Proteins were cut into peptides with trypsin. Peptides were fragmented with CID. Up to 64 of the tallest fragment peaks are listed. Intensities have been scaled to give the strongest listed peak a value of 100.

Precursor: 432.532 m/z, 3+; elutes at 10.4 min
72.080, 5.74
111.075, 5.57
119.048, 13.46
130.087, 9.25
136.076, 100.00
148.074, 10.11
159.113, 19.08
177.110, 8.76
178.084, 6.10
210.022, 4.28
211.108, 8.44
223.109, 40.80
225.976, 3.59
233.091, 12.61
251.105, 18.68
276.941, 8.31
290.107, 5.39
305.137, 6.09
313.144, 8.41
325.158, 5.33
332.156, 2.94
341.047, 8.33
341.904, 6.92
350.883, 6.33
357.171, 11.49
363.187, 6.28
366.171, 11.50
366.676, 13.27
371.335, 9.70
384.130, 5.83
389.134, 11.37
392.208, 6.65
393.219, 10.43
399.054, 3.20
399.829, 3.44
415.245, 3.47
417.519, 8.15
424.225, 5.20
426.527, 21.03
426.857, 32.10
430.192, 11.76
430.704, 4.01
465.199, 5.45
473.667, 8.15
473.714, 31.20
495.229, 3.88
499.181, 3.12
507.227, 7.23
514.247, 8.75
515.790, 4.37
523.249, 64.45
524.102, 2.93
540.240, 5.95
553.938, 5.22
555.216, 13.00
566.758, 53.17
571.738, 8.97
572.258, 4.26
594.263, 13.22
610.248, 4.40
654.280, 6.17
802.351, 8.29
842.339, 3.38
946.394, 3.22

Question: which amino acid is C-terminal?
K = lysine.

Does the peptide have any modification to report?
No modification to report.

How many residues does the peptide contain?
The peptide has 13 residues.

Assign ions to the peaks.
72.08 = imm(V) | 130.09 = y1-NH3 | 136.08 = imm(Y) | 223.11 = a2 | 233.09 = b2-H2O | 251.11 = b2 | 332.16 = b3-H2O | 357.17 = y7-H2O 2+ | 366.17 = y7 2+ | 392.21 = y4 | 426.53 = precursor-H2O 3+ | 426.86 = precursor-NH3 3+ | 430.19 = y9 2+ | 465.20 = y10-NH3 2+ | 473.71 = y10 2+ | 514.25 = y11-H2O 2+ | 523.25 = y11 2+ | 566.76 = y12 2+ | 594.26 = y6 | 802.35 = y8

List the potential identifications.
  YSVSGAHSDTGSK 0.99